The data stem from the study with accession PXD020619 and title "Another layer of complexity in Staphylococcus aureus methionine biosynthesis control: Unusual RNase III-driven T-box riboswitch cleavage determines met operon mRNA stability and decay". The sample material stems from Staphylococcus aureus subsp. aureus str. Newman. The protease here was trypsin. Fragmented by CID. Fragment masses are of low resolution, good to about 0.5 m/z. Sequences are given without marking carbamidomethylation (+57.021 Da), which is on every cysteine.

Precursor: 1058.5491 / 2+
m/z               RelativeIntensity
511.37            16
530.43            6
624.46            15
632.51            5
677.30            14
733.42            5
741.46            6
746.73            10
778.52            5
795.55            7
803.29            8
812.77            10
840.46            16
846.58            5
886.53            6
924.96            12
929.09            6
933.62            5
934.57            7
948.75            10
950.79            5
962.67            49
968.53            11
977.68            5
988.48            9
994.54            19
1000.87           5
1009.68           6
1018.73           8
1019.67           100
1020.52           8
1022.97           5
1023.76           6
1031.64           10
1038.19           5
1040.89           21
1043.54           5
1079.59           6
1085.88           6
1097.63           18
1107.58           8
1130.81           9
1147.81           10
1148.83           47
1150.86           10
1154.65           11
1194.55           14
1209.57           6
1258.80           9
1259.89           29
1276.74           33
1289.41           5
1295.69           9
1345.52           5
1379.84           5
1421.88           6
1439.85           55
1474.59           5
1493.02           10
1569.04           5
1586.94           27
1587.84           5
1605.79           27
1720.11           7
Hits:
1. VGMELFYQEGPQLINEIK[Label:13C(6)15N(2)] [99%]
PTMs: a heavy SILAC label on K18; Theoretical neutral mass: 2115.0802 Da; Intensity explained: 58%; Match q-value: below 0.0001; Taxon: Staphylococcus aureus; Order taken from the database: V1-L5, P11-Q12, N15-K18
Ions assigned:
y4: 511.37
b5: 530.43
y5: 624.46
b6: 677.30
b7: 840.46
y8: 962.67
b8: 968.53
y9: 1019.67
y9 M+1: 1020.52
b9-H2O: 1079.59
b9: 1097.63
y10: 1148.83
b10: 1154.65
y11-H2O: 1258.80
y11: 1276.74
b12: 1379.84
y12-H2O: 1421.88
y12: 1439.85
y13-H2O: 1569.04
y13: 1586.94
b14: 1605.79